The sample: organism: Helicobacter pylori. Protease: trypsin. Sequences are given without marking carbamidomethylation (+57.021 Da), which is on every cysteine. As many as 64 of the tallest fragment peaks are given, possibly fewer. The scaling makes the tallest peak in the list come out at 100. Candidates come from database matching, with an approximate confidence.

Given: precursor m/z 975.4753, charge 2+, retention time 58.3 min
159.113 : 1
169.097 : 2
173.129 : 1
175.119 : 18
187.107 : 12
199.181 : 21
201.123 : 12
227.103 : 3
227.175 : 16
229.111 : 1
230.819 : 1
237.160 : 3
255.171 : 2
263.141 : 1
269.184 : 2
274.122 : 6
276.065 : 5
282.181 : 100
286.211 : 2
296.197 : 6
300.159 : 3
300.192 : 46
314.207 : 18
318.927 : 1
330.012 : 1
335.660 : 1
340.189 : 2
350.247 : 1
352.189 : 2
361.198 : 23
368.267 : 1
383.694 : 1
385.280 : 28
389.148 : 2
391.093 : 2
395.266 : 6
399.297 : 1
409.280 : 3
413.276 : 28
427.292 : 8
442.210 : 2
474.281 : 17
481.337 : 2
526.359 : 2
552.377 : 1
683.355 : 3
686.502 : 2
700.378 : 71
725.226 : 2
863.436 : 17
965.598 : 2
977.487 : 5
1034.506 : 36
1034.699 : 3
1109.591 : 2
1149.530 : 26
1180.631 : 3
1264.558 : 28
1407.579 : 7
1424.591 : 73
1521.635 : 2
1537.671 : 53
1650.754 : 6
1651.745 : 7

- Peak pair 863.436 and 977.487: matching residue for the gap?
  The gap equals 114.051 and corresponds to asparagine (N), which has a residue mass of 114.043.

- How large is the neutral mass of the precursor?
  The value is 1948.936 Da, the product of (m/z − 1.00728) and 2.

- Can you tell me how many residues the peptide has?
  16 residues.

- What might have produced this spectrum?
  VSLIICDDGNYPEIWR
Assignment confidence: very high, 99%

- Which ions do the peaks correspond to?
  a2: 159.113
b2-H2O: 169.097
internal SL-CO: 173.129
y1: 175.119
b2: 187.107
internal LI-CO: 199.181
internal SL: 201.123
internal PE: 227.103
internal LI: 227.175
internal IC: 274.122
internal CD: 276.065
b3-H2O: 282.181
internal SLI-H2O: 296.197
b3: 300.192
internal SLI: 314.207
internal PEI: 340.189
y2: 361.198
a4: 385.280
internal ICD: 389.148
internal CDD: 391.093
b4-H2O: 395.266
b4: 413.276
internal SLII: 427.292
y3: 474.281
b5: 526.359
y5-NH3: 683.355
y5: 700.378
y6: 863.436
y7: 977.487
y8: 1034.506
y9: 1149.530
y10: 1264.558
y11: 1424.591
y12: 1537.671
y13: 1650.754
y13 13C: 1651.745

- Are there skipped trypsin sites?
  No.

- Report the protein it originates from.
  Aliphatic amidase (amiE, O25067, Helicobacter pylori), residues 160 to 175.

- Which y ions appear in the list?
  y1, y2, y3, y5, y6, y7, y8, y9, y10, y11, y12 and y13.